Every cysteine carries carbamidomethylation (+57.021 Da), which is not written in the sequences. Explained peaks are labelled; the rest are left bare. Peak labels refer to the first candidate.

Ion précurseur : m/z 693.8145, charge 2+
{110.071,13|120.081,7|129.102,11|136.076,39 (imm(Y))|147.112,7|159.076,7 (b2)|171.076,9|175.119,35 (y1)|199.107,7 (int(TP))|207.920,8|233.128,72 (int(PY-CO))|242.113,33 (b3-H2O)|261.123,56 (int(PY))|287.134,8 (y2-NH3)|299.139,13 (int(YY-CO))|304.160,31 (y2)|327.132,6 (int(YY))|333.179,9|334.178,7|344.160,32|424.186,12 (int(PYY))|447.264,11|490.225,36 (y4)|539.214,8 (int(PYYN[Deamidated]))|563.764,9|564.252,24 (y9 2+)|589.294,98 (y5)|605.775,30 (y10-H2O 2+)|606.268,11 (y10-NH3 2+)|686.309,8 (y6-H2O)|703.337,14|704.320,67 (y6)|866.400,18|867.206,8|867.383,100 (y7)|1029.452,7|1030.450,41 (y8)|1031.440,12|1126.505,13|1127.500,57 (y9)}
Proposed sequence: ASTPYYN[Deamidated]VGEER
Confidence: 95%
Could also be: n/a
PTMs: deamidation on N7
Theoretical neutral mass: 1385.6099 Da
Share of listed intensity explained: 80%
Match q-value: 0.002
Precursor neutral mass: 1385.614 Da
Order not fixed by the main ion series: A1-S2, G9-E10

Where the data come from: Cleaved with trypsin. The measurements used Q Exactive as the mass spectrometer and HCD for fragmentation.